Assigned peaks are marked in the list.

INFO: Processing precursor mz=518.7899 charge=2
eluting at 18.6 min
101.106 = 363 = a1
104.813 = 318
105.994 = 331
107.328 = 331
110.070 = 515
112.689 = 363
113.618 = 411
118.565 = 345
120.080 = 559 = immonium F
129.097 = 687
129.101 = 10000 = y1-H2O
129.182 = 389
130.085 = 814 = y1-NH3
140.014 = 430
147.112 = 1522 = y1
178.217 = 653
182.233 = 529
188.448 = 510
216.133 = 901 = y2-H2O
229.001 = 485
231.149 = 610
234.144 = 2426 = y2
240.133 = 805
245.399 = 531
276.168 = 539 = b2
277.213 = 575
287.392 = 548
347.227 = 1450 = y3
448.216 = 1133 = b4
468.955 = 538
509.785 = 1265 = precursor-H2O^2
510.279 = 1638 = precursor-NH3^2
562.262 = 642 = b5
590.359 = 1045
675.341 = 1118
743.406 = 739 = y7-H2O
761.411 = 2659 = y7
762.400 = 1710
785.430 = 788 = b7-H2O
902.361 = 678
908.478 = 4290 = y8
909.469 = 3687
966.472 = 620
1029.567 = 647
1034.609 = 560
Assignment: KFGDNKLSK 99%
Formula: C46H77N13O14
Theoretical neutral mass: 1035.5713 Da
Intensity explained: 61%
Bond coverage: 7 of 8
Source protein: Acyl-(Acyl-carrier-protein) desaturase (Fjoh_0968, A5FLC3)
Location: 182-190
Taxon: Flavobacterium johnsoniae
Residues the ladder does not order: G3-D4

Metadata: Sample source (organism): Flavobacterium johnsoniae UW101. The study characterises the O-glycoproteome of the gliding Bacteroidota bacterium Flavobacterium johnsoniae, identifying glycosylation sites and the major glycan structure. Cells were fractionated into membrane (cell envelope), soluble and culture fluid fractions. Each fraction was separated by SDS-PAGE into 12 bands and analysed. Digestion enzyme: trypsin. Tandem mass spectra were obtained on Orbitrap Fusion Lumos.